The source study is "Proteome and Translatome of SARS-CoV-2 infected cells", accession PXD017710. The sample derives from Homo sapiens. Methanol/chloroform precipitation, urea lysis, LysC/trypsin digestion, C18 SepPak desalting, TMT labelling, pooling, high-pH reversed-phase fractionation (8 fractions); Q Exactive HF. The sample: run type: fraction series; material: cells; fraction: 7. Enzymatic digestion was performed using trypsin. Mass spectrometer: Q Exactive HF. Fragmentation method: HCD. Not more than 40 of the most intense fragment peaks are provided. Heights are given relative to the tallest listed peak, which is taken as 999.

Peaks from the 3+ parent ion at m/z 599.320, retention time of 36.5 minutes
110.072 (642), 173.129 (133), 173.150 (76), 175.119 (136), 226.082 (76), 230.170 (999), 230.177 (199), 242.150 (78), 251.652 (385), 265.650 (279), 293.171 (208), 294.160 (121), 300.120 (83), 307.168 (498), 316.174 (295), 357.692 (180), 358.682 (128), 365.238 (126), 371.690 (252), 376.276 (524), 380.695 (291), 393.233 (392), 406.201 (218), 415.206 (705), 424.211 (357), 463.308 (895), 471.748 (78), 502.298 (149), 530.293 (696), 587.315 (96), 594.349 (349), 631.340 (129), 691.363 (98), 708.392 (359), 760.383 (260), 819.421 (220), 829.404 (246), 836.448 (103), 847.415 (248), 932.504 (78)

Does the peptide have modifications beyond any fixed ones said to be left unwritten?
Yes, it has a TMT 6/10/11-plex tag on the N-terminus and a TMT 6/10/11-plex tag on K11.

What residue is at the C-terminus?
K, lysine.

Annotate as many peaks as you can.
{"376.28": "y1", "463.31": "y2", "594.35": "y3", "708.39": "y4", "836.45": "y5", "393.23": "b1", "530.29": "b2", "265.65": "b2²⁺", "631.34": "b3", "316.17": "b3²⁺", "760.38": "b4", "380.70": "b4²⁺", "847.42": "b5", "424.21": "b5²⁺", "691.36": "y4-NH3", "819.42": "y5-NH3", "932.50": "y6-NH3", "307.17": "b3-H2O²⁺", "371.69": "b4-H2O²⁺", "829.40": "b5-H2O", "415.21": "b5-H2O²⁺", "471.75": "b6-H2O²⁺", "365.24": "a1", "502.30": "a2", "242.15": "int. LQ", "110.07": "Imm-H", "230.17": "cleaved tag"}

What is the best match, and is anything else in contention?
(+229.16)-YHTESLQNMSK(+229.16)
ID confidence: 99%
Also possible: -

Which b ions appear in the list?
b1, b2, b3, b4 and b5.

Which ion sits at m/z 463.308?
Ion y2 is the peak at m/z 463.308: the last 2 residues (SK), charge 1+.